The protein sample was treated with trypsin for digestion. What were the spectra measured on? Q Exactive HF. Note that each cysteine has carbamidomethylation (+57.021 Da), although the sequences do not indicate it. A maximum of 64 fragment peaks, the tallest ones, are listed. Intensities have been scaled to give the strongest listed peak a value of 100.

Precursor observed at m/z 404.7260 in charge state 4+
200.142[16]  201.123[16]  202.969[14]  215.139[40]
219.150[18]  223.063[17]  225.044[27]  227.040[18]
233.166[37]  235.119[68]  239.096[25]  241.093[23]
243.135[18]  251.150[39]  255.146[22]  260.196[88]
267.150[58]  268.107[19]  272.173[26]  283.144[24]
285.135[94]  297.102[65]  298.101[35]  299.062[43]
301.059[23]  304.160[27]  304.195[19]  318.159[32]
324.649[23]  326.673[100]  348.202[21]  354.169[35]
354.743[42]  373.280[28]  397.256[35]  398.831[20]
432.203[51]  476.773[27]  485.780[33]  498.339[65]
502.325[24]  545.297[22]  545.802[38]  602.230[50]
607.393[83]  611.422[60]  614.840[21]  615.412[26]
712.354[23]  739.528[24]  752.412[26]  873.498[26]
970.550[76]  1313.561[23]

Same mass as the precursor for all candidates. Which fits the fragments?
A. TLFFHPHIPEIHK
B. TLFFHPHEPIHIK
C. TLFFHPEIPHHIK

Which one? B, TLFFHPHEPIHIK. b and y ions matched: 6 for A, 8 for B and 6 for C.

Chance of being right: 99%
Explained peaks:
| m/z | ion |
|---|---|
| 260.20 | y2 |
| 607.39 | y5 |
| 970.55 | y8 |
| 432.20 | FFH internal |
| 215.14 | b2 |
| 545.80 | y9-NH3^2 |
| 397.26 | y3 |
| 485.78 | y8^2 |
| 476.77 | y8-H2O^2 |
| 873.50 | y7 |
| 545.30 | y9-H2O^2 |
| 348.20 | PIH internal |
| 304.20 | y5^2 |